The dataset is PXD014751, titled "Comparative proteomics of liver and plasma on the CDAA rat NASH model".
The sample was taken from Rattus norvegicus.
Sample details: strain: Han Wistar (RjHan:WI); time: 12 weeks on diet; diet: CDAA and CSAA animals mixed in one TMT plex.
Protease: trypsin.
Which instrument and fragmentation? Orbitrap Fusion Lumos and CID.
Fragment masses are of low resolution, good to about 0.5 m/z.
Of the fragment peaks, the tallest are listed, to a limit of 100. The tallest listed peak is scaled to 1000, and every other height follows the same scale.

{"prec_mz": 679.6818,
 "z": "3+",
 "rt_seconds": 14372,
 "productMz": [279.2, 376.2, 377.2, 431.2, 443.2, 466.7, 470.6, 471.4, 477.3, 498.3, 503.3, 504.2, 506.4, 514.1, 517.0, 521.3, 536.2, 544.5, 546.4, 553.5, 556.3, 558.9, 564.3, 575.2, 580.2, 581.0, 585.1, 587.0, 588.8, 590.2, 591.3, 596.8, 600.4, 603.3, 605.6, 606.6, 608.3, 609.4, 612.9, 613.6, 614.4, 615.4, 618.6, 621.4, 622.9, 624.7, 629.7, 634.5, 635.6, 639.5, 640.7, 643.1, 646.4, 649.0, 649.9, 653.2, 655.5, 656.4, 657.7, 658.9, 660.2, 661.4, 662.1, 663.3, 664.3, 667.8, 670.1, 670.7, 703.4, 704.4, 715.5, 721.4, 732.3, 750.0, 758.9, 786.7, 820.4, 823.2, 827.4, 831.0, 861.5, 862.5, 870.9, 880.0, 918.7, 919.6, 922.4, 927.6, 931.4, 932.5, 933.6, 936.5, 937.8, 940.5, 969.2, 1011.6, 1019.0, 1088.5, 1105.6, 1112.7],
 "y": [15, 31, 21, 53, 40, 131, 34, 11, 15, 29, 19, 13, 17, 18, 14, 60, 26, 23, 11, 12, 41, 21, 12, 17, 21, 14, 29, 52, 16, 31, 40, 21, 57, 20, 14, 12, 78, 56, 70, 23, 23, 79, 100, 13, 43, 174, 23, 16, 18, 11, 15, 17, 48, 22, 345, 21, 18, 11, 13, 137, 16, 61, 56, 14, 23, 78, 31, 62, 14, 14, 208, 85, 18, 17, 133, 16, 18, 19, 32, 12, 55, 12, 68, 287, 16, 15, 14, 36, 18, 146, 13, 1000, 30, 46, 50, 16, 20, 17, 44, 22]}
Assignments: 521.3 [y4] | 608.3 [y5 +S] | 721.4 [y6 +L] | 1105.6 [y10] | 861.5 [b5] | 932.5 [b6 +A] | 466.7 [b6^2+] | 558.9 [b8^2+ +PS] | 658.9 [b10^2+ +TV] | 715.5 [b11^2+ +L] | 758.9 [b12^2+ +S] | 880.0 [b14^2+ +QN] | 936.5 [b15^2+ +L] | 376.2 [y3-17] | 591.3 [y5-17] | 649.9 [b10-18^2+] | 862.5 [b5 isotope] | 933.6 [b6 isotope]
Proposed peptides:
1. (tmt)-FPEEEAPSTVLSQNLF, probability 90%
Formula: C90[13C]4H142N19[15N]O30 | Share of listed intensity explained: 54% | Bonds covered: 8 of 15 | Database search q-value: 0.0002 | Neutral mass: 2036.024 Da | Cleavage: one end was not made by the enzyme | Stretches of unproven order: F1-E5, P7-S8, T9-V10, Q13-N14